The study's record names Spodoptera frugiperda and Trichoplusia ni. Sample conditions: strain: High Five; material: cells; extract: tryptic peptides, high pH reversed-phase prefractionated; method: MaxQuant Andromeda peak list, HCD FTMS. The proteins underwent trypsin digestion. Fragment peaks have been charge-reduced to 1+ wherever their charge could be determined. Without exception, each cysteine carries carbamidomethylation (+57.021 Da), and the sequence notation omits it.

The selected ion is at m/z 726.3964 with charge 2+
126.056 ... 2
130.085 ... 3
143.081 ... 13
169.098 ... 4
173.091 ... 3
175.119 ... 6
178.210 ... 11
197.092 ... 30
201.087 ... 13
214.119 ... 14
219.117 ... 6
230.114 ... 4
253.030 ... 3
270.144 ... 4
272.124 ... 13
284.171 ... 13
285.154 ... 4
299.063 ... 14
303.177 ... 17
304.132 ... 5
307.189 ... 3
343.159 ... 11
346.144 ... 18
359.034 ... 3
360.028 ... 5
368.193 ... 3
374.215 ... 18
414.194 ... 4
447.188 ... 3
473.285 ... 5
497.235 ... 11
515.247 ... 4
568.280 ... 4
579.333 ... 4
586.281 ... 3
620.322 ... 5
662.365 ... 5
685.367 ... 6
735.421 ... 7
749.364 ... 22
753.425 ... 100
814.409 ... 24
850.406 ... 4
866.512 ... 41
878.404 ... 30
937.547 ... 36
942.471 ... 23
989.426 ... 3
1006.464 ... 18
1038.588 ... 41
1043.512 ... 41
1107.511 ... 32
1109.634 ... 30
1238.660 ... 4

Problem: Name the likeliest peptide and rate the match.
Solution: AAAEATALPTLSAHK (99%)

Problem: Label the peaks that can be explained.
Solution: 284.17 y2; 753.43 y7; 866.51 y8; 937.55 y9; 1038.59 y10; 1109.63 y11; 1238.66 y12; 143.08 b2; 214.12 b3; 343.16 b4; 414.19 b5; 515.25 b6; 586.28 b7; 130.09 y1-NH3; 735.42 y7-H2O; 497.24 b6-H2O; 568.28 b7-H2O; 173.09 int. AT; 201.09 int. AE; 272.12 int. AAE

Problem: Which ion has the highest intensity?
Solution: The peak at m/z 753.425 is y7: the last 7 residues (PTLSAHK), charge 1+.

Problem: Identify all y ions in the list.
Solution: y2, y7, y8, y9, y10, y11 and y12.